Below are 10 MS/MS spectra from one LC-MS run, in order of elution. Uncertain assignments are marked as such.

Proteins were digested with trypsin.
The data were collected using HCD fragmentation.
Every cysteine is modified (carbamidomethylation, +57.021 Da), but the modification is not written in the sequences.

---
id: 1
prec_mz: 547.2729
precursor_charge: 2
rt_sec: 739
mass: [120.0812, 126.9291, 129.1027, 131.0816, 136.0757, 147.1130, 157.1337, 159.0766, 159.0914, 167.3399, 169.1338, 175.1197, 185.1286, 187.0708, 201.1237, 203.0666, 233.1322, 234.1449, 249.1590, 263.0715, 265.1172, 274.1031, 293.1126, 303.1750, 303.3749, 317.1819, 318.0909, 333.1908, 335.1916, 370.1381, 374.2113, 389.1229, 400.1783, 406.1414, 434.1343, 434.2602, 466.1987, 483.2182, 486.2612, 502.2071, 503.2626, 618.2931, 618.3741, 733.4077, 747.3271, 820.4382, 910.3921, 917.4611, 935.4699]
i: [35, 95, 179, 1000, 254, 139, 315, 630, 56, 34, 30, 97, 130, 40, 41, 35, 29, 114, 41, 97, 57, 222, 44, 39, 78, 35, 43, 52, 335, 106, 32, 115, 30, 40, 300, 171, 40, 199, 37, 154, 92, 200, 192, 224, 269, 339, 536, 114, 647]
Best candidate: SADSDALVTSK, 0.99
Intensity explained: 61%
Ion assignments:
129.1027  y(1)-H2O+
131.0816  a(2)+
147.1130  y(1)+
157.1337  internal AL-CO
159.0766  b(2)+
185.1286  internal AL
187.0708  internal AD
201.1237  internal VT
203.0666  internal DS
234.1449  y(2)+
274.1031  b(3)+
317.1819  y(3)-H2O+
318.0909  internal DSD
335.1916  y(3)+
434.2602  y(4)+
618.3741  y(6)+
733.4077  y(7)+
820.4382  y(8)+
917.4611  y(9)-H2O+
935.4699  y(9)+

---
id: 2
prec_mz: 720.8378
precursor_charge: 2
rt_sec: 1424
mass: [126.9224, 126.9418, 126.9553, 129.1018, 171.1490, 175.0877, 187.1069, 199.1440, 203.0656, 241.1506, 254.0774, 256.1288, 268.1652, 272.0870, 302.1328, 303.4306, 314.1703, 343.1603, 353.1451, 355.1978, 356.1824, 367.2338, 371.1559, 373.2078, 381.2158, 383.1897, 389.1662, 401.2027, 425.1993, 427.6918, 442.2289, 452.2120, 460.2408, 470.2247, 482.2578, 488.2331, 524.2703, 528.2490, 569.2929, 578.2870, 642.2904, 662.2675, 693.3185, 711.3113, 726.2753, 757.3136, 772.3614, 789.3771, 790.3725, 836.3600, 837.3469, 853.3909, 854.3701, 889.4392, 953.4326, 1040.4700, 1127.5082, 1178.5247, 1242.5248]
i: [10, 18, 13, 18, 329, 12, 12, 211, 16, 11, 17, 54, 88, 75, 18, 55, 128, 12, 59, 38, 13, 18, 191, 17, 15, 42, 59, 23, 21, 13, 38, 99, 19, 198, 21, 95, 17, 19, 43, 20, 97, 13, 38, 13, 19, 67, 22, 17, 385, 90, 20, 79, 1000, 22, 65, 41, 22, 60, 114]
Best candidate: VVDSSVPN(deam)NM(ox)FSK, 0.95
Intensity explained: 76%
Ion assignments:
129.1018  y(1)-H2O+
171.1490  a(2)+
187.1069  internal SV
199.1440  b(2)+
203.0656  internal DS
302.1328  internal VDS
314.1703  b(3)+
373.2078  a(4)+
381.2158  y(3)+
383.1897  b(4)-H2O+
389.1662  internal VDSS
401.2027  b(4)+
427.6918  y(7)++
460.2408  a(5)+
470.2247  b(5)-H2O+
488.2331  b(5)+
528.2490  y(4)+
569.2929  b(6)-H2O+
642.2904  y(5)+
693.3185  y(6)-CH4SO+
757.3136  y(6)+
790.3725  y(7)-CH4SO+
836.3600  y(7)-H2O+
837.3469  y(7)-NH3+
854.3701  y(7)+
889.4392  y(8)-CH4SO+
953.4326  y(8)+
1040.4700  y(9)+
1127.5082  y(10)+
1178.5247  y(11)-CH4SO+
1242.5248  y(11)+

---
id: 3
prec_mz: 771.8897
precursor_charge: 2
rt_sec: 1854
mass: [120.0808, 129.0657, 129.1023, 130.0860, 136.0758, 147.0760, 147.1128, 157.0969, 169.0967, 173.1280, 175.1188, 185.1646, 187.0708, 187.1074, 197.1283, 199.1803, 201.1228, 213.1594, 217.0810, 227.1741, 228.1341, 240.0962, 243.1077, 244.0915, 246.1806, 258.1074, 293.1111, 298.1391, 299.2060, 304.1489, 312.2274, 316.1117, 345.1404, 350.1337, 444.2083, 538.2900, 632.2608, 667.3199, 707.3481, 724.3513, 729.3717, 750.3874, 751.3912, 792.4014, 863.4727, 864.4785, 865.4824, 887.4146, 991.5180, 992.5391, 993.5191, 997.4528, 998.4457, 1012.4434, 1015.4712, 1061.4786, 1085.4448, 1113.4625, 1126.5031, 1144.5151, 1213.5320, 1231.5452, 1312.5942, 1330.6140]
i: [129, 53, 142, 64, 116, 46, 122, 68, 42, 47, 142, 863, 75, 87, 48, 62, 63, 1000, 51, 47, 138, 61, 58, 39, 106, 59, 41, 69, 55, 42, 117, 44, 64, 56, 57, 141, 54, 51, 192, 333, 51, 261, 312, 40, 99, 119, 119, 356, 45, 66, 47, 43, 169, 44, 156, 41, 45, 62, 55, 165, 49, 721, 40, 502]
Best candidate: no peptide assigned

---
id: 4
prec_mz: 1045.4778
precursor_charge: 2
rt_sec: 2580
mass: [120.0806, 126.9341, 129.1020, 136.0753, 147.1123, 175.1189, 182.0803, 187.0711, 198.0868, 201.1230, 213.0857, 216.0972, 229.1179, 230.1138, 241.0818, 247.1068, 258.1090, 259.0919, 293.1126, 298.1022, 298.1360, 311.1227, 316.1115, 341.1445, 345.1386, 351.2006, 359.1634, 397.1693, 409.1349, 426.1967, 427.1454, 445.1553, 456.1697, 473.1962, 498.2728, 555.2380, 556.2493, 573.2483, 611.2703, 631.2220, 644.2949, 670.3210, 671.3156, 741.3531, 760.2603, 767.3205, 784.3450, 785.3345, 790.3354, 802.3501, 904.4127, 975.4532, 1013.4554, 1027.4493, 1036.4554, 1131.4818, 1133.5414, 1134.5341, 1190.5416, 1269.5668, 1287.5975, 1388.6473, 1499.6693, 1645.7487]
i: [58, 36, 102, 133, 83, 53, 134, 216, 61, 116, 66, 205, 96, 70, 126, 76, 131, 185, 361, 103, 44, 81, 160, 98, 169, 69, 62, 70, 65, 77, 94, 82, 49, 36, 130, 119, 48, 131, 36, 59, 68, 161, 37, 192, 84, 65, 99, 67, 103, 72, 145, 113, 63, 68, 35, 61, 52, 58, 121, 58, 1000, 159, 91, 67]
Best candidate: EVSQEQTPGSAAYAGDFGFK picked at isotope +1, 0.99
Intensity explained: 61%
Ion assignments:
120.0806  immonium F
129.1020  y(1)-H2O+
136.0753  immonium Y
147.1123  y(1)+
198.0868  internal SQ-H2O
201.1230  a(2)+
216.0972  internal SQ
229.1179  b(2)+
230.1138  internal QT
258.1090  internal QE
298.1360  b(3)-H2O+
345.1386  internal SQE
351.2006  y(3)+
426.1967  b(4)-H2O+
473.1962  internal SQEQ
498.2728  y(4)+
555.2380  b(5)-H2O+
573.2483  b(5)+
644.2949  y(13)++
670.3210  y(6)+
741.3531  y(7)+
784.3450  b(7)-H2O+
785.3345  b(7)-NH3+
802.3501  b(7)+
904.4127  y(8)+
975.4532  y(9)+
1036.4554  p-NH3++
1133.5414  y(11)+
1190.5416  y(12)+
1269.5668  y(13)-H2O+
1287.5975  y(13)+
1388.6473  y(14)+
1499.6693  y(15)-NH3+
1645.7487  y(16)+

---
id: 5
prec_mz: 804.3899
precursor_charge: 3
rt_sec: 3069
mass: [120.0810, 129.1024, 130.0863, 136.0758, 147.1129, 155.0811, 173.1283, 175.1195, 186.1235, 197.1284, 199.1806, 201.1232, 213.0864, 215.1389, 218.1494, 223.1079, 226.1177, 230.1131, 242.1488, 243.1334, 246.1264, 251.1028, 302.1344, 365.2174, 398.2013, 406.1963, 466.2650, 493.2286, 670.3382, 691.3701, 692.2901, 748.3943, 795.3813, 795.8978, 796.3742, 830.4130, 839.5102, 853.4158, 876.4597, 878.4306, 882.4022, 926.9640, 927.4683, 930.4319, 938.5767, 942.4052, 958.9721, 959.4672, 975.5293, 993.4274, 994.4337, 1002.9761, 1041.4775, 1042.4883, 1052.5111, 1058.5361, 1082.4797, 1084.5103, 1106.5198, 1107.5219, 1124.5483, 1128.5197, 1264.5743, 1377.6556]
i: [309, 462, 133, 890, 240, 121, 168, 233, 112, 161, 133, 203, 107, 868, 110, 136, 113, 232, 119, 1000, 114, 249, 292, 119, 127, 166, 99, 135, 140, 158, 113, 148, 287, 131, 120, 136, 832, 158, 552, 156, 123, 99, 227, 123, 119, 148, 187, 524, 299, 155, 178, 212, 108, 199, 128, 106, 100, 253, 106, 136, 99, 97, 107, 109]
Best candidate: LEYSPDGKYAYM(ox)VAGGPQTFAK picked at isotope +2, 0.98
Intensity explained: 60%
Ion assignments:
120.0810  immonium F
129.1024  y(1)-H2O+
130.0863  y(1)-NH3+
136.0758  immonium Y
147.1129  y(1)+
155.0811  internal GP
186.1235  internal GK
201.1232  y(2)-NH3+
213.0864  internal PD
215.1389  a(2)+
218.1494  y(2)+
223.1079  internal YS-CO
226.1177  internal PQ
230.1131  internal QT
243.1334  b(2)+
251.1028  internal YS
365.2174  y(3)+
398.2013  internal PDGK
406.1963  b(3)+
466.2650  y(4)+
493.2286  b(4)+
691.3701  y(6)+
748.3943  y(7)+
876.4597  y(9)+
926.9640  y(18)-CH4SO++
927.4683  y(18)-CH4SO++ isotope
958.9721  y(18)++
959.4672  y(18)++ isotope
975.5293  y(10)+
1106.5198  b(10)-H2O+
1107.5219  b(10)-H2O+ isotope

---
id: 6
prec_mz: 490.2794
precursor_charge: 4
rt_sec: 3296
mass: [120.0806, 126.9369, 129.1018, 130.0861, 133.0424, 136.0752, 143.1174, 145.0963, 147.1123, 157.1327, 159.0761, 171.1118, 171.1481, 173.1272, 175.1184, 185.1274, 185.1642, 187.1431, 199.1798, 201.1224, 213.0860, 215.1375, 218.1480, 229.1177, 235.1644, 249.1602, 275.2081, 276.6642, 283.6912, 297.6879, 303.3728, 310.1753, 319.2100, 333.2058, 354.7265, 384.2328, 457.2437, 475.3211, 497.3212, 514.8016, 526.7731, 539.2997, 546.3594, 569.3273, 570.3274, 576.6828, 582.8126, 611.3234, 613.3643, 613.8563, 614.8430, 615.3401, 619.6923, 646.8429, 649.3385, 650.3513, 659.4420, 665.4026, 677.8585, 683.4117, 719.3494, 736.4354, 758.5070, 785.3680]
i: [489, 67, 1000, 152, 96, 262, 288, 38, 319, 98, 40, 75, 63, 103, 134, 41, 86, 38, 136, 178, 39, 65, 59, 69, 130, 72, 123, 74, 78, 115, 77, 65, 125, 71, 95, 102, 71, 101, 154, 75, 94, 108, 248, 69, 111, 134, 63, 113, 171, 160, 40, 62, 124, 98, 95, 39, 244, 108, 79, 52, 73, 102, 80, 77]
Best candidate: LNRLPAAGSGDM(ox)VLATVKK picked at isotope +1, 0.99
Intensity explained: 45%
Protein match: Large ribosomal subunit protein uL14 (Rpl23, A0A2B4RSF8)
Species: Stylophora pistillata
Ion assignments:
129.1018  y(1)-H2O+
130.0861  y(1)-NH3+
147.1123  y(1)+
249.1602  b(4)++
275.2081  y(2)+
297.6879  b(5)++
333.2058  b(6)++
384.2328  b(3)+
475.3211  y(4)+
497.3212  b(4)+
526.7731  b(11)++
539.2997  y(10)++
546.3594  y(5)+
582.8126  y(11)++
611.3234  y(12)++
614.8430  y(13)-CH4SO++
615.3401  y(18)+++
646.8429  y(13)++
659.4420  y(6)+
665.4026  b(6)+
736.4354  b(7)+
758.5070  y(7)+

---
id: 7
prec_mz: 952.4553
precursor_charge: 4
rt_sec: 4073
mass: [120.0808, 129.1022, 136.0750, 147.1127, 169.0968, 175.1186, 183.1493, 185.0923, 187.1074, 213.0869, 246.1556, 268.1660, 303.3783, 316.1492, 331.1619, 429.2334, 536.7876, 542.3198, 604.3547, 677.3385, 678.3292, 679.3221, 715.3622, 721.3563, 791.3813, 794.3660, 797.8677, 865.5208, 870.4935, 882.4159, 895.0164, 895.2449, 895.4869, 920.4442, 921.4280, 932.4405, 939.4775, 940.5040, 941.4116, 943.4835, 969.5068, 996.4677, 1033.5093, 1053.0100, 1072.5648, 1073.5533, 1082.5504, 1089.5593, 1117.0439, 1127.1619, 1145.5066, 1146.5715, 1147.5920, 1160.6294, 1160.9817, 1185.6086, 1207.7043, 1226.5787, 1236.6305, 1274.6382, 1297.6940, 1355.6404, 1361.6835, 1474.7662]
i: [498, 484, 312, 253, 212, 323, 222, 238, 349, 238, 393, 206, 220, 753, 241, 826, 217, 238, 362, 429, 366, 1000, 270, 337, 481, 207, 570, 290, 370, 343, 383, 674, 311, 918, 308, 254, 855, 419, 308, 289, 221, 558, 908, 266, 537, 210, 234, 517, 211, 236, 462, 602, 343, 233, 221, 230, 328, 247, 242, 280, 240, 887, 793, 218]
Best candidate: KGEETVAGKGGGSSSFDPATQIGAM(ox)APLGFFDPAGFCK picked at isotope +1, 0.90
Intensity explained: 33%
Ion assignments:
120.0808  immonium F
129.1022  y(1)-H2O+
147.1127  y(1)+
169.0968  b(2)-NH3+
268.1660  internal PLG
678.3292  y(12)++
679.3221  y(6)+
715.3622  b(7)+
721.3563  b(23)+++
797.8677  b(17)++
932.4405  b(20)++
939.4775  b(10)-H2O+
941.4116  y(8)+
996.4677  b(21)++
1053.0100  b(22)++
1117.0439  b(24)++
1145.5066  y(10)+
1226.5787  y(37)+++
1355.6404  y(12)+

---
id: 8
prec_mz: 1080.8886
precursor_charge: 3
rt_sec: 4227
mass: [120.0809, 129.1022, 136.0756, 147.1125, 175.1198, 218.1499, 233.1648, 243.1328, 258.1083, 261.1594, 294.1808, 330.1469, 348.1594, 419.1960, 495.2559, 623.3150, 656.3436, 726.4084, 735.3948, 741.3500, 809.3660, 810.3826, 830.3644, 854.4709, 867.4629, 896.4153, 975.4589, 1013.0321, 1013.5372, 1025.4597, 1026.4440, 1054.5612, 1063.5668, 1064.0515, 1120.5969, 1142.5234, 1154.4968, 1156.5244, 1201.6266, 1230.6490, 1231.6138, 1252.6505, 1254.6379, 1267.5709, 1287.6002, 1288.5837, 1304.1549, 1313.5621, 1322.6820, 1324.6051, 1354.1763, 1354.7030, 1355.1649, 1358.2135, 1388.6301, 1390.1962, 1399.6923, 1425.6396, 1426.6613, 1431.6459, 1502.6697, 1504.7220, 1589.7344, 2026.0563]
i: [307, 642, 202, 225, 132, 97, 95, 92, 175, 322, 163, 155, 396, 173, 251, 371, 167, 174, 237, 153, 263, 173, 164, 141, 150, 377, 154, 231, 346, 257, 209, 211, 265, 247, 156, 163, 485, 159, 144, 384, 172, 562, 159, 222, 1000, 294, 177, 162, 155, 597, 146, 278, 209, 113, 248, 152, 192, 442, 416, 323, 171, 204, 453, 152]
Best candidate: AAVKEQVQSLGAEFLEITGIEESGEGAGGYAK picked at isotope +2, 0.90
Intensity explained: 36%
Ion assignments:
120.0809  immonium F
129.1022  y(1)-H2O+
136.0756  immonium Y
147.1125  y(1)+
218.1499  y(2)+
258.1083  internal GAE
495.2559  y(5)+
623.3150  y(7)+
656.3436  b(13)++
726.4084  b(7)+
809.3660  y(9)+
854.4709  b(8)+
896.4153  y(10)+
1025.4597  y(11)+
1154.4968  y(12)+
1267.5709  y(13)+
1324.6051  y(14)+
1425.6396  y(15)+
1426.6613  y(28)-NH3++

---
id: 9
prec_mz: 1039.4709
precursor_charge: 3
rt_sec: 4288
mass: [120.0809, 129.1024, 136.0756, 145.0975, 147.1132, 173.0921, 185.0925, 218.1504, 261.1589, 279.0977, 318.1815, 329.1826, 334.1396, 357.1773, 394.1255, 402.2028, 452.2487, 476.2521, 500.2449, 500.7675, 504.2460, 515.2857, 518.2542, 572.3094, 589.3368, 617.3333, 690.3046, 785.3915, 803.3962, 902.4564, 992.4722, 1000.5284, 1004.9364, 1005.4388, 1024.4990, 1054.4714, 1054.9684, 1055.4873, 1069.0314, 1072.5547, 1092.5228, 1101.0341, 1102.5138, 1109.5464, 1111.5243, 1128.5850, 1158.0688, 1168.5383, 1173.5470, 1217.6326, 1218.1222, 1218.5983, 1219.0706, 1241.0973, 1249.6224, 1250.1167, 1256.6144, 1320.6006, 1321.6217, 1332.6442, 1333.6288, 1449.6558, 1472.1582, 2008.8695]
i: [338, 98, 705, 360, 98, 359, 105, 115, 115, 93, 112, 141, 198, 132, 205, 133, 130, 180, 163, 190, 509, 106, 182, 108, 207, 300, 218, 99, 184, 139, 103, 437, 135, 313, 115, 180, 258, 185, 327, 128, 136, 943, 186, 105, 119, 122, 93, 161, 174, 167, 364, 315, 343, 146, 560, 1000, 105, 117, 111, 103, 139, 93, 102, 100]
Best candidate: TAYDDLTN(deam)LVAETEEEFGTTEEYKM(ox)AK picked at isotope +1, 0.85
Intensity explained: 34%
Ion assignments:
120.0809  immonium F
129.1024  y(1)-H2O+
136.0756  immonium Y
145.0975  a(2)+
147.1132  y(1)+
173.0921  b(2)+
218.1504  y(2)+
334.1396  internal EFG
394.1255  internal YDD
476.2521  y(4)-NH3+
785.3915  y(6)+
1004.9364  y(17)++
1005.4388  y(17)++ isotope
1054.4714  y(18)++
1054.9684  y(18)++ isotope
1102.5138  y(19)-NH3++
1109.5464  y(10)-CH4SO+
1168.5383  y(20)++
1173.5470  y(10)+
1256.6144  y(11)-CH4SO+
1320.6006  y(11)+
1449.6558  y(12)+
1472.1582  y(25)++
2008.8695  y(17)+

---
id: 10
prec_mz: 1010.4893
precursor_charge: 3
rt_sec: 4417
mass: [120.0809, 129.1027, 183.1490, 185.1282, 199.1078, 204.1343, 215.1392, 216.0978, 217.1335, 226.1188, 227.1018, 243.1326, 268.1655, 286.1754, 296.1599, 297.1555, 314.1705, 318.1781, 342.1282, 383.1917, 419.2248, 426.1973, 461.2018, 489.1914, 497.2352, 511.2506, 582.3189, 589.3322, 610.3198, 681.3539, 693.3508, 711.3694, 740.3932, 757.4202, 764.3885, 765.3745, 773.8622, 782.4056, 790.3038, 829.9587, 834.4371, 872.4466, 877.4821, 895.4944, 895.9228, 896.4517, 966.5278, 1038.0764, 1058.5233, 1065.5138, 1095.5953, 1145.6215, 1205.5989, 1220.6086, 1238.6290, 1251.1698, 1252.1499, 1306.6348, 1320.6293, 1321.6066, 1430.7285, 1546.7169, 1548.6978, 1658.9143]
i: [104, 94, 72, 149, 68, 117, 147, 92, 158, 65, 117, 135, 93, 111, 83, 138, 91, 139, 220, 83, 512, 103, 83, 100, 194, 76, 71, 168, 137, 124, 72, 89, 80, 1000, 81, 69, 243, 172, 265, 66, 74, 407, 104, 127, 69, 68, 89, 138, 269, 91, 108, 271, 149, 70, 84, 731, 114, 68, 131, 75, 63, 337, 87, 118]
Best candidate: ALTPAQEAIAGTGGPFPEDFWDPAGITNGK picked at isotope +1, 0.90
Intensity explained: 70%
Ion assignments:
120.0809  immonium F
129.1027  y(1)-H2O+
185.1282  b(2)+
199.1078  internal TP
204.1343  y(2)+
215.1392  internal LT
216.0978  internal TN
226.1188  internal PAG
227.1018  internal PE
268.1655  b(3)-H2O+
286.1754  b(3)+
296.1599  internal EAI-H2O
297.1555  internal PAQ
314.1705  internal EAI
318.1781  y(3)+
342.1282  internal PED
419.2248  y(4)+
426.1973  internal PAQE
497.2352  internal PAQEA
582.3189  b(6)+
589.3322  y(6)+
610.3198  internal PAQEAI
693.3508  b(7)-H2O+
711.3694  b(7)+
740.3932  y(8)-NH3+
757.4202  y(8)+
764.3885  b(8)-H2O+
765.3745  b(8)-NH3+
773.8622  y(14)++
782.4056  b(8)+
790.3038  internal PEDFWD
872.4466  y(9)+
877.4821  b(9)-H2O+
895.4944  b(9)+
895.9228  y(16)++
966.5278  b(10)+
1058.5233  y(10)+
1205.5989  y(11)+
1220.6086  b(14)-H2O+
1238.6290  b(14)+
1320.6293  y(12)+
1546.7169  y(14)+